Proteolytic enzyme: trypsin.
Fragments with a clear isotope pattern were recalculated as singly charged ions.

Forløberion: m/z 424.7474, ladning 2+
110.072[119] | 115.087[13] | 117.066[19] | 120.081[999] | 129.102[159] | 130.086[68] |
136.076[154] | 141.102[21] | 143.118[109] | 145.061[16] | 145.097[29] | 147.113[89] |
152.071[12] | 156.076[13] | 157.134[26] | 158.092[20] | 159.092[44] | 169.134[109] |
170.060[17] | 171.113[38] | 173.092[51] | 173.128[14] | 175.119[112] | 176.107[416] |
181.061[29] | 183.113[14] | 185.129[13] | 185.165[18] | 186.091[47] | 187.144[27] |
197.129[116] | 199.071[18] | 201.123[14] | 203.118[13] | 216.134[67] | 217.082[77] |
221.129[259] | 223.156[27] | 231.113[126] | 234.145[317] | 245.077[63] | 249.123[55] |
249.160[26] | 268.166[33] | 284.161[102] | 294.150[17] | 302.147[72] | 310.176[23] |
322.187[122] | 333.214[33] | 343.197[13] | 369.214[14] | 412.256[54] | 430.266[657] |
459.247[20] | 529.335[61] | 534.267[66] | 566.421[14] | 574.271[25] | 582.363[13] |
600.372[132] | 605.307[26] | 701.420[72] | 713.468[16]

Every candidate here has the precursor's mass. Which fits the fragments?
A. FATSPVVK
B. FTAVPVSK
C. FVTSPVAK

Option: B; peptide: FTAVPVSK. Tally of matched b and y ions: 3 for A, 8 for B and 2 for C.

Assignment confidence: high
Fragment annotation:
Imm-F: 120.081
y1-H2O: 129.102
y1-NH3: 130.086
internal-AV-CO: 143.118
internal-TA-CO: 145.097
y1: 147.113
internal-VP-CO: 169.134
internal-AV: 171.113
internal-TA: 173.092
internal-VP: 197.129
y2-H2O: 216.134
a2: 221.129
b2-H2O: 231.113
y2: 234.145
b2: 249.123
internal-AVP: 268.166
internal-PVS: 284.161
b3-H2O: 302.147
y3: 333.214
internal-TAVP: 369.214
y4-H2O: 412.256
y4: 430.266
y5: 529.335
y6-H2O: 582.363
y6: 600.372
y7: 701.420